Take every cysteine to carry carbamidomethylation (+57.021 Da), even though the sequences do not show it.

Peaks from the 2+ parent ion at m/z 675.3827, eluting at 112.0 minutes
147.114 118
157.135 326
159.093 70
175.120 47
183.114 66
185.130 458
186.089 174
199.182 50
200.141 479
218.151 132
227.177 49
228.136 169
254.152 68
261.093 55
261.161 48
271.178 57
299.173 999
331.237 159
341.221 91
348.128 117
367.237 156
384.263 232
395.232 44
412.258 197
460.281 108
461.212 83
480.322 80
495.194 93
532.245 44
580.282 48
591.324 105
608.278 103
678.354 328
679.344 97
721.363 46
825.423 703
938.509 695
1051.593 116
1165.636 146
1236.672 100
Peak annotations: {"147.114": "y1", "218.151": "y2", "331.237": "y3", "460.281": "y4", "591.324": "y5", "678.354": "y6", "825.423": "y7", "938.509": "y8", "1051.593": "y9", "1165.636": "y10", "1236.672": "y11", "185.130": "b2", "299.173": "b3", "412.258": "b4", "200.141": "y2-H2O", "395.232": "b4-NH3", "157.135": "a2", "271.178": "a3", "384.263": "a4", "186.089": "int(AN)", "199.182": "int(IL-CO)", "227.177": "int(IL)", "228.136": "int(NI)", "261.093": "int(ME)", "261.161": "int(LF)", "341.221": "int(NIL)", "348.128": "int(SME)", "461.212": "int(SMEL)", "495.194": "int(FSME)"}
Sequence: IANILFSMELAK
Confidence: secure
Not ruled out: none
Formula: C62H104N14O17S | Calculated monoisotopic mass: 1348.7425 Da | Bonds covered: 11 of 11 | Stretches of unproven order: none

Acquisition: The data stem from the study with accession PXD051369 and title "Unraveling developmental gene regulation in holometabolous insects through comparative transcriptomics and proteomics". Taxonomy: Bombyx mori. The sample: material: whole animal; time: egg, freshly laid (white); stage: egg. Digestion protease: trypsin. Spectra from Orbitrap Exploris 480, fragmentation method HCD.